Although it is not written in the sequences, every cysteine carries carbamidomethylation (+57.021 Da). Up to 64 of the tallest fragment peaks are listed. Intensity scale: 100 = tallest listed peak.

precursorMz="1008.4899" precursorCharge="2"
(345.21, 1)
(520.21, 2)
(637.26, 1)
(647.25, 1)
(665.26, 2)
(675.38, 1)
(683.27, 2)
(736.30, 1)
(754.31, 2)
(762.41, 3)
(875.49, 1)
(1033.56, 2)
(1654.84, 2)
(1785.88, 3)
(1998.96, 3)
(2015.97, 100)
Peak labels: 345.21 (y3); 675.38 (y6); 762.41 (y7); 875.49 (y8); 1033.56 (y10); 1654.84 (y16); 1785.88 (y17); 520.21 (b5); 683.27 (b6); 754.31 (b7); 665.26 (b6-H2O); 736.30 (b7-H2O); 2015.97 (precursor)
ID: TEMGTYATQSALSSSRPTK
Match confidence: 0.99
Not ruled out: -
PTMs: none
Chemical formula: C83H138N24O32S
Theoretical neutral mass: 2014.9630 Da
Organism: Homo sapiens
Specificity: one end was not made by the enzyme
Order taken from the database: T1-E2, G4-T5, T8-Q9, S10-A11, S14-R16, P17-K19

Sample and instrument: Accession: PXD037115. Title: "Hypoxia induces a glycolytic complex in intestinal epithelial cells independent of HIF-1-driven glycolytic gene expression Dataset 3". Organism: Homo sapiens. Recorded for this sample: strain: Caco-2; material: cells. Digested with trypsin. Instrument used: Q Exactive. The software merged each recognised isotope cluster into one peak at charge 1.